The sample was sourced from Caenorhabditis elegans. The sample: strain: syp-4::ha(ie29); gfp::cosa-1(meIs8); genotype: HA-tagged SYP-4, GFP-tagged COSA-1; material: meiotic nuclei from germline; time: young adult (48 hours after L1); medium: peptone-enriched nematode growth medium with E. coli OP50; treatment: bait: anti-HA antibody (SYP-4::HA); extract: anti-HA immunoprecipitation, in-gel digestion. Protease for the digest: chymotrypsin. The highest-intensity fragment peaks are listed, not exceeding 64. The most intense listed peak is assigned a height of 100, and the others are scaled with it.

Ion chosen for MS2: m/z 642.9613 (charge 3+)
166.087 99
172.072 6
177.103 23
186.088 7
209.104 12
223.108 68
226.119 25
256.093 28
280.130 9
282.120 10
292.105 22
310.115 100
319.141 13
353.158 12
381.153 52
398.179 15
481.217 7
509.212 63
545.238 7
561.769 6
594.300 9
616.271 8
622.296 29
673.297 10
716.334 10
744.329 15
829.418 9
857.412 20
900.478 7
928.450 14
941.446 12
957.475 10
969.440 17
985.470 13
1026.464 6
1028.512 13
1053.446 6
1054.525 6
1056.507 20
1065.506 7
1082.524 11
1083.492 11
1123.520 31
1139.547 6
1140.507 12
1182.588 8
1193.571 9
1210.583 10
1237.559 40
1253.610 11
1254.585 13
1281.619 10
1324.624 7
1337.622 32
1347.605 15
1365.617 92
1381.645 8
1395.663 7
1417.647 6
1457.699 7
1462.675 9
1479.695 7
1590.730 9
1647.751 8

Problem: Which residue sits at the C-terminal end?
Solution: F (phenylalanine).

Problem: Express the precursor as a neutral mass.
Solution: Taking the proton mass 1.00728 off the m/z and then multiplying by 3 gives 1925.862 Da.

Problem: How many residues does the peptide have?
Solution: Residues: 18.

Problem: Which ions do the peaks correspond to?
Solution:
m/z 166.087: y1
m/z 223.108: y2
m/z 280.130: y3
m/z 310.115: b3
m/z 381.153: b4
m/z 509.212: b5
m/z 622.296: b6
m/z 561.769: b10 2+
m/z 1237.559: b11
m/z 1365.617: b12
m/z 1462.675: b13
m/z 1590.730: b14
m/z 1647.751: b15
m/z 319.141: y4-H2O
m/z 545.238: y6-NH3
m/z 673.297: y7-NH3
m/z 292.105: b3-H2O
m/z 1347.605: b12-H2O
m/z 282.120: a3
m/z 353.158: a4
m/z 481.217: a5
m/z 594.300: a6
m/z 1337.622: a12
m/z 172.072: int. GGG
m/z 186.088: int. QG
m/z 209.104: int. HA
m/z 226.119: int. QP

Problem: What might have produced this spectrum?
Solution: {"DGHAQISEQRDQPQGGGF": 0.99}

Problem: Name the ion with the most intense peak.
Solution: Ion: b3. m/z: 310.115. Corresponds to the first 3 residues (DGH), charge 1+.

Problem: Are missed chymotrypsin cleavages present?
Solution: Zero.

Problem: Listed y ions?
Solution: y1, y2 and y3.